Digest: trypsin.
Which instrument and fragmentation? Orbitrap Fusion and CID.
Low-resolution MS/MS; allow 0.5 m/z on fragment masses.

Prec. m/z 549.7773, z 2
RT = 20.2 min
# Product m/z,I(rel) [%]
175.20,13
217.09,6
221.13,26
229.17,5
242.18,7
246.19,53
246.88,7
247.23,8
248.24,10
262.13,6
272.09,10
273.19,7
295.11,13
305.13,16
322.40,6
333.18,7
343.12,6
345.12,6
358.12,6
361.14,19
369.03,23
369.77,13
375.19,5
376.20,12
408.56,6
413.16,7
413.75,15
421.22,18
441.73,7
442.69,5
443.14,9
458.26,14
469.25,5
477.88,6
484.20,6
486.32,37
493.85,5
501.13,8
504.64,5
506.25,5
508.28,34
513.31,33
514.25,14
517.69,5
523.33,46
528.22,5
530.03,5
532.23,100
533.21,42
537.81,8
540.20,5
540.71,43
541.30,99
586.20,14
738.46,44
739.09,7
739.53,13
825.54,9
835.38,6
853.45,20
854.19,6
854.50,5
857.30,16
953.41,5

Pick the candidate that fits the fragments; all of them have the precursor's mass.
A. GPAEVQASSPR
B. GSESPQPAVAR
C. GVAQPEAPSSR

(B)
Series b and y, matched ions: 3 for A, 13 for B and 3 for C.

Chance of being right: 0.99
Marked peaks: 175.20: y1, 345.12: y3, 513.31: y5, 738.46: y7, 369.77: y7^2+, 825.54: y8, 477.88: y9^2+, 361.14: b4, 458.26: b5, 586.20: b6, 853.45: b9, 229.17: y2-NH3, 343.12: b4-H2O, 835.38: b9-H2O, 333.18: a4, 246.19: y2 or a3, 540.71: prec-H2O^2+, 514.25: y5 iso1